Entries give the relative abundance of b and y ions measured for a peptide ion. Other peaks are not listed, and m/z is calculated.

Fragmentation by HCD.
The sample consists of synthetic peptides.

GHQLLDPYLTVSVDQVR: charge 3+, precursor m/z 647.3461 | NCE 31
peak 175.119 0.20 <y1>
peak 195.088 0.14 <b2>
peak 274.187 0.02 <y2>
peak 323.146 0.13 <b3>
peak 332.674 0.01 <b6^2+>
peak 381.201 0.07 <b7^2+>
peak 402.246 0.18 <y3>
peak 436.230 0.13 <b4>
peak 452.248 0.02 <y8^2+>
peak 462.732 0.06 <b8^2+>
peak 517.273 0.19 <y4>
peak 519.274 0.10 <b9^2+>
peak 549.314 0.14 <b5>
peak 569.798 0.05 <b10^2+>
peak 590.322 0.01 <y10^2+>
peak 616.341 0.23 <y5>
peak 619.332 0.05 <b11^2+>
peak 638.848 0.02 <y11^2+>
peak 664.341 0.45 <b6>
peak 703.373 1.00 <y6>
peak 712.383 0.01 <b13^2+>
peak 752.904 0.01 <y13^2+>
peak 761.394 0.12 <b7>
peak 769.896 0.01 <b14^2+>
peak 802.442 0.33 <y7>
peak 883.460 0.01 <b16^2+>
peak 903.489 0.39 <y8>
peak 924.457 0.27 <b8>
peak 1016.573 0.11 <y9>
peak 1037.542 0.07 <b9>
peak 1138.589 0.04 <b10>
peak 1179.637 0.01 <y10>
peak 1237.658 0.02 <b11>

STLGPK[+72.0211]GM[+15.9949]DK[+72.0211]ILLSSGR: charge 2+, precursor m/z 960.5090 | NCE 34
peak 175.119 0.54 <y1>
peak 189.087 0.12 <b2>
peak 232.140 0.17 <y2>
peak 302.171 0.10 <b3>
peak 319.172 0.27 <y3>
peak 406.204 1.00 <y4>
peak 519.289 0.52 <y5>
peak 632.373 0.72 <y6>
peak 745.457 0.32 <y7>
peak 781.416 0.64 <y13^2+>
peak 809.927 0.31 <y14^2+>
peak 945.573 0.27 <y8>
peak 1060.600 0.36 <y9>
peak 1207.635 0.12 <y10>
peak 1264.657 0.60 <y11>
peak 1561.825 0.18 <y13>
peak 1618.847 0.12 <y14>

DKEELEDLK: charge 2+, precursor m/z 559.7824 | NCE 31
peak 147.113 1.00 <y1>
peak 244.129 0.25 <b2>
peak 260.197 0.60 <y2>
peak 373.172 0.13 <b3>
peak 375.224 0.57 <y3>
peak 438.221 0.01 <y7^2+>
peak 486.730 0.17 <b8^2+>
peak 502.214 0.13 <b4>
peak 502.269 0.01 <y8^2+>
peak 615.298 0.10 <b5>
peak 617.350 0.30 <y5>
peak 744.341 0.02 <b6>
peak 746.393 0.60 <y6>
peak 859.368 0.02 <b7>
peak 875.436 0.48 <y7>
peak 972.452 0.18 <b8>

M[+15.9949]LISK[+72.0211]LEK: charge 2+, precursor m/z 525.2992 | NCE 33
peak 147.113 0.26 <y1>
peak 261.127 0.28 <b2>
peak 276.155 0.13 <y2>
peak 374.211 0.23 <b3>
peak 389.239 0.24 <y3>
peak 395.239 0.02 <y6^2+>
peak 461.243 0.01 <b4>
peak 589.356 0.14 <y4>
peak 676.388 0.96 <y5>
peak 789.472 1.00 <y6>
peak 902.556 0.18 <y7>

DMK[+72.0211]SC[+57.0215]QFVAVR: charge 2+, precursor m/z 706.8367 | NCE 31
peak 175.119 1.00 <y1>
peak 247.075 0.17 <b2>
peak 274.187 0.26 <y2>
peak 345.224 0.81 <y3>
peak 347.630 0.01 <b5^2+>
peak 444.293 0.33 <y4>
peak 447.191 0.86 <b3>
peak 534.223 0.06 <b4>
peak 591.361 0.34 <y5>
peak 649.323 0.01 <y10^2+>
peak 719.420 0.27 <y6>
peak 1139.486 0.02 <b9>
peak 1166.599 0.01 <y9>

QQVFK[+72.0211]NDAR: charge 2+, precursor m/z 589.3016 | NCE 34
peak 175.119 0.32 <y1>
peak 238.117 0.02 <y4^2+>
peak 246.156 0.97 <y2>
peak 257.124 0.21 <b2>
peak 356.193 0.06 <b3>
peak 361.183 0.08 <y3>
peak 411.709 0.12 <y6^2+>
peak 475.226 0.37 <y4>
peak 675.342 0.61 <y5>
peak 822.410 1.00 <y6>
peak 921.479 0.82 <y7>
peak 1049.537 0.05 <y8>

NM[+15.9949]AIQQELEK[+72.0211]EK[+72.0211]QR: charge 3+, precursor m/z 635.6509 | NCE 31
peak 175.119 0.94 <y1>
peak 252.150 0.16 <y3^2+>
peak 262.086 0.47 <b2>
peak 303.178 0.37 <y2>
peak 333.123 0.59 <b3>
peak 416.730 0.17 <y5^2+>
peak 446.207 0.52 <b4>
peak 481.251 0.05 <y6^2+>
peak 503.294 0.59 <y3>
peak 537.793 0.08 <y7^2+>
peak 574.265 0.44 <b5>
peak 602.314 0.07 <y8^2+>
peak 632.336 0.80 <y4>
peak 666.344 0.06 <y9^2+>
peak 730.373 0.02 <y10^2+>
peak 801.888 0.23 <b12^2+>
peak 831.367 0.40 <b7>
peak 832.452 0.95 <y5>
peak 961.495 1.00 <y6>
peak 1073.493 0.07 <b9>
peak 1074.579 0.31 <y7>
peak 1203.622 0.06 <y8>
peak 1402.652 0.02 <b11>

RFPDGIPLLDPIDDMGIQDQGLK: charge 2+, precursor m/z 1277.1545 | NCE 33
peak 147.113 0.15 <y1>
peak 260.197 0.07 <y2>
peak 304.177 0.06 <b2>
peak 317.218 0.13 <y3>
peak 445.277 0.19 <y4>
peak 516.257 0.61 <b4>
peak 560.304 0.13 <y5>
peak 573.278 0.07 <b5>
peak 686.362 0.31 <b6>
peak 688.362 0.14 <y6>
peak 801.446 0.04 <y7>
peak 858.468 0.11 <y8>
peak 896.499 0.09 <b8>
peak 989.508 0.10 <y9>
peak 1009.583 0.13 <b9>
peak 1104.535 0.14 <y10>
peak 1124.610 1.00 <b10>
peak 1219.562 0.05 <y11>
peak 1334.747 0.05 <b12>
peak 1429.699 0.29 <y13>
peak 1449.774 0.12 <b13>
peak 1564.801 0.13 <b14>
peak 1865.947 0.06 <b17>
peak 1867.947 0.06 <y17>

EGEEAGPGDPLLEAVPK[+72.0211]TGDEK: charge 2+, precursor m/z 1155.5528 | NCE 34
peak 147.113 0.03 <y1>
peak 187.071 0.06 <b2>
peak 276.155 0.04 <y2>
peak 316.114 0.05 <b3>
peak 391.182 0.02 <y3>
peak 445.157 0.02 <b4>
peak 448.204 0.06 <y4>
peak 516.194 0.03 <b5>
peak 549.251 0.18 <y5>
peak 573.215 0.03 <b6>
peak 727.289 0.01 <b8>
peak 734.898 0.01 <y13^2+>
peak 749.368 0.04 <y6>
peak 842.316 0.04 <b9>
peak 846.420 1.00 <y7>
peak 897.960 0.01 <y17^2+>
peak 945.489 0.11 <y8>
peak 1016.526 0.08 <y9>
peak 1052.453 0.02 <b11>
peak 1145.568 0.09 <y10>
peak 1165.537 0.02 <b12>
peak 1258.652 0.06 <y11>
peak 1294.580 0.01 <b13>
peak 1371.737 0.02 <y12>
peak 1468.789 0.13 <y13>
peak 1583.816 0.01 <y14>
peak 1737.891 0.02 <y16>
peak 1794.912 0.02 <y17>